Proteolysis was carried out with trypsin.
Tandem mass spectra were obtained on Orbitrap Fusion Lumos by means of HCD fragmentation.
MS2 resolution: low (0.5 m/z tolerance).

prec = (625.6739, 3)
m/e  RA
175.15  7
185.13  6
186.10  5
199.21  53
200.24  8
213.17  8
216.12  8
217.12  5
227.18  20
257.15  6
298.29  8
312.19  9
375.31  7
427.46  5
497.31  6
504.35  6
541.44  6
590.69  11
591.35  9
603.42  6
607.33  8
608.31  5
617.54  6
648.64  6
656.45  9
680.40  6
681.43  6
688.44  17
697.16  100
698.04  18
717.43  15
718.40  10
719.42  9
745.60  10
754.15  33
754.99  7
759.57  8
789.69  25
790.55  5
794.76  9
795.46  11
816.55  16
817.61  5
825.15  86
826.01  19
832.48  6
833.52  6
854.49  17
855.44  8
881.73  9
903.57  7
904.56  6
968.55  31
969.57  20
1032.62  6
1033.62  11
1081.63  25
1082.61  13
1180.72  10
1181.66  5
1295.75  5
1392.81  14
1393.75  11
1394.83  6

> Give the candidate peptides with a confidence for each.
IIAANPDVINHNVETVR - 0.99

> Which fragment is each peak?
y1 175.15
b4++ 185.13
a2 199.21
b2 227.18
y2-NH3 257.15
b3 298.29
y3 375.31
y4 504.35
y9++ 541.44
y10++ 590.69
y5 603.42
y11++ 648.64
y12++ 697.16
y6 717.43
y13++ 754.15
y14++ 789.69
y15++ 825.15
y7 854.49
y7 iso1 855.44
y16++ 881.73
y8 968.55
y8 iso1 969.57
y9 1081.63
y9 iso1 1082.61
y10 1180.72
y10 iso1 1181.66
y11 1295.75
y12 1392.81
y12 iso1 1393.75

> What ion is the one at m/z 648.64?
Peak at m/z 648.64, assigned y11++: the last 11 residues (DVINHNVETVR), charge 2+.

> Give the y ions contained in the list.
y1, y3, y4, y5, y6, y7, y8, y9, y10, y11, y12, y13, y14, y15 and y16.